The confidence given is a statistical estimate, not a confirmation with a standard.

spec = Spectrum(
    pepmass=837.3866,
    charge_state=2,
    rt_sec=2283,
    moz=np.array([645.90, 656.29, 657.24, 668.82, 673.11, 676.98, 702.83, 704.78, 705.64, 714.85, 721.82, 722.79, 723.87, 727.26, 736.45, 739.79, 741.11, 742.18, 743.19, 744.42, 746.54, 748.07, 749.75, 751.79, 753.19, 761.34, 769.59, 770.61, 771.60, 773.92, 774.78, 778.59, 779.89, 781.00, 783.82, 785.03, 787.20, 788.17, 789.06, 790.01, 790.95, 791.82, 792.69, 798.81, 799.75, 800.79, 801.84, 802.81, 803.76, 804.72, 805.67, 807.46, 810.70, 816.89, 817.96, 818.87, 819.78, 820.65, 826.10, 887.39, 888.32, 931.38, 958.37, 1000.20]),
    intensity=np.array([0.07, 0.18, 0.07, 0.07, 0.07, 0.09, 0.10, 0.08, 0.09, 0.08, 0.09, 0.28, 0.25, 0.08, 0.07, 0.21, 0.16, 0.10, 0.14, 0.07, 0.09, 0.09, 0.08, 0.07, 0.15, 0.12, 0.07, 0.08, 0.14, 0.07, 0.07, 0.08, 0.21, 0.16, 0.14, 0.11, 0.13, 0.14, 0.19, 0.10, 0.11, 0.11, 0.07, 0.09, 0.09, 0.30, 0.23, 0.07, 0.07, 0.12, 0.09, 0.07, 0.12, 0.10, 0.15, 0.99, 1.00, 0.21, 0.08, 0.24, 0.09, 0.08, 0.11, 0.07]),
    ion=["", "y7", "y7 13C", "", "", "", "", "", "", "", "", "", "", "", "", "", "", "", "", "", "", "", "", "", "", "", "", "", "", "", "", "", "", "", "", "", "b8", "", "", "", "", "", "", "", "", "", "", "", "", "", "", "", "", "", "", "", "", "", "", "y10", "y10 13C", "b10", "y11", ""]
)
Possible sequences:
1. AVVEDDSAGSSPNAAAGR [65%]

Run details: The sample material stems from Pieris rapae rapae. The sample: health: wild-caught adult male. The protease here was trypsin. Mass spectrometer Orbitrap Fusion Lumos, fragmentation CID. MS2 resolution: low (0.5 m/z tolerance).